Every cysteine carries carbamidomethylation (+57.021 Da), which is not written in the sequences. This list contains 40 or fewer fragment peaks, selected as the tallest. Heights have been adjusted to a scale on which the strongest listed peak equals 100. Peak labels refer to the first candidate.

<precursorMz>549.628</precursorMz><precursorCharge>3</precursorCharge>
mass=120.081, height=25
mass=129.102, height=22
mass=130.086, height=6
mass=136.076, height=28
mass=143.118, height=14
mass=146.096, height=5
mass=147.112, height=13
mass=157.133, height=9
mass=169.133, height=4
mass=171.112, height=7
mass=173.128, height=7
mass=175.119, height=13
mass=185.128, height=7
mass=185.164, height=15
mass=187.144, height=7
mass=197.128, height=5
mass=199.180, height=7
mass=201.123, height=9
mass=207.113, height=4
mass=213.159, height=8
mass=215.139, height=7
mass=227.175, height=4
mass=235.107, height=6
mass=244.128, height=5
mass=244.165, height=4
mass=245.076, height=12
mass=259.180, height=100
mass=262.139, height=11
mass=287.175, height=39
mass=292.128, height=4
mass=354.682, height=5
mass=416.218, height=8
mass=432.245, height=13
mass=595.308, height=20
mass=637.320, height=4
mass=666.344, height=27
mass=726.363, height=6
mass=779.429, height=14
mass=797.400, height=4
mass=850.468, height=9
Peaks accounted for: 129.102 y(1)-H2O, 130.086 y(1)-NH3, 136.076 immonium Y, 147.112 y(1), 185.164 a(2), 213.159 b(2), 244.128 y(2)-H2O, 262.139 y(2), 292.128 internal AYG, 432.245 y(4), 595.308 y(5), 637.320 b(6)-H2O, 666.344 y(6), 726.363 b(7), 779.429 y(7), 797.400 b(8), 850.468 y(8)
ID: IVN[Deamidated]EPTAAALAYGLDK
Conf.: 95%
PTMs: deamidation on N3 | Share of listed intensity explained: 40% | Bond coverage: 9 of 15 | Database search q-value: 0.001 | Neutral mass: 1645.862 Da | Order taken from the database: I1-V2, N3-A7, G13-L14

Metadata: Cleaved with trypsin. Spectra were recorded on Q Exactive Plus using HCD fragmentation.